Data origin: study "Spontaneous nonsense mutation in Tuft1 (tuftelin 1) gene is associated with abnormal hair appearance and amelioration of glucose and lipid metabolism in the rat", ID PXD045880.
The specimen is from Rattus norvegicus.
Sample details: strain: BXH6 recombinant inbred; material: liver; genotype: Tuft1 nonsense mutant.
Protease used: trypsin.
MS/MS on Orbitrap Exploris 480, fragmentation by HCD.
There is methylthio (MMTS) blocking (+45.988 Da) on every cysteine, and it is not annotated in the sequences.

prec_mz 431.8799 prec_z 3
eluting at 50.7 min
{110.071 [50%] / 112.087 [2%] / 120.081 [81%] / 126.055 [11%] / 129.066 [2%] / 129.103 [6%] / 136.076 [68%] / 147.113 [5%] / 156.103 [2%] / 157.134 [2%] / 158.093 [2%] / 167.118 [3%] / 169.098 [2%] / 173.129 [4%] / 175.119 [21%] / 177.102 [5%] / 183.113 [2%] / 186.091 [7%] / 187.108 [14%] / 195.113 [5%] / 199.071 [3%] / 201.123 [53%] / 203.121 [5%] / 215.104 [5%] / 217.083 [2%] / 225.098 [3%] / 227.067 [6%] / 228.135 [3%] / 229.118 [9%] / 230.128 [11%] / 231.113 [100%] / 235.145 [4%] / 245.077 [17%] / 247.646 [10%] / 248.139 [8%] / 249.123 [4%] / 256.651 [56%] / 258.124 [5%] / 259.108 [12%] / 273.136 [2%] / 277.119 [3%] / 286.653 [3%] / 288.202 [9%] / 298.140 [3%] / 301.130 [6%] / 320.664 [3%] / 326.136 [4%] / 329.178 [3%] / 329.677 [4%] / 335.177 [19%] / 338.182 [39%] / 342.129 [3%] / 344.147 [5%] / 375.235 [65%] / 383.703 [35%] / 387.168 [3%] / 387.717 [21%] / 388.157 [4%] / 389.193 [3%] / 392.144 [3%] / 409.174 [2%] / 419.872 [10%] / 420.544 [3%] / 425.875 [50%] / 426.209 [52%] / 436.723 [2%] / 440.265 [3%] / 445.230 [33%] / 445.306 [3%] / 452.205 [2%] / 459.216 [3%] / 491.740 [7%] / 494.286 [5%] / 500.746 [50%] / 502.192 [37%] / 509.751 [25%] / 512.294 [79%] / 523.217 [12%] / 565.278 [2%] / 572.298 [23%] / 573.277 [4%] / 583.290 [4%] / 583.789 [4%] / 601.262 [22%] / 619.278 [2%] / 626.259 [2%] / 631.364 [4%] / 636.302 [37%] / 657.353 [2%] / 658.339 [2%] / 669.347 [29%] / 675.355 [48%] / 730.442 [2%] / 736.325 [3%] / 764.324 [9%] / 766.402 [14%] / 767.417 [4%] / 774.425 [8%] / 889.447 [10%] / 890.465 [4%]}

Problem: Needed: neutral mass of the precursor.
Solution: 1292.618 Da. Working: subtract the proton mass 1.00728 from the m/z, then multiply by 3.

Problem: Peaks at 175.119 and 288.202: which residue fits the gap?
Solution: The gap amounts to 113.083; the matching residue is leucine or isoleucine (L/I) at residue mass 113.084.

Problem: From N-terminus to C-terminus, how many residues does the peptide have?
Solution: 10 residues long.

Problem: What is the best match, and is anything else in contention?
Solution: QFEDVYHSLR
P(correct): 99%
Other possibilities: nothing close

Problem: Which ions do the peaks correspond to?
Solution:
imm H	110.071
imm R-NH3	112.087
imm F	120.081
imm Y	136.076
y_1-NH3	158.093
int. SL-CO	173.129
y_1	175.119
int. SL-H2O	183.113
int. DV-CO	187.108
int. SL	201.123
int. DV	215.104
int. ED-CO	217.083
int. HS	225.098
int. ED-H2O	227.067
int. ED	245.077
y_4-H2O 2+	247.646
a_2	248.139
int. FE-CO	249.123
y_4 2+	256.651
b_2-H2O	258.124
b_2-NH3	259.108
int. YH-CO	273.136
int. FE	277.119
y_2	288.202
int. YH	301.130
int. EDV-H2O	326.136
y_5-H2O 2+	329.178
y_5 2+	338.182
int. EDV	344.147
y_3	375.235
b_3-H2O	387.168
y_6 2+	387.717
y_9 3+	389.193
int. FED	392.144
precursor-H2O 3+	425.875
precursor-H2O 3+ isotope	426.209
y_7 2+	445.230
y_4-H2O	494.286
y_8-H2O 2+	500.746
b_4-H2O	502.192
y_8 2+	509.751
y_4	512.294
y_9 2+	583.290
y_9 2+ isotope	583.789
b_5-H2O	601.262
b_5	619.278
y_5-H2O	657.353
y_5	675.355
b_6-H2O	764.324
y_6	774.425
y_7	889.447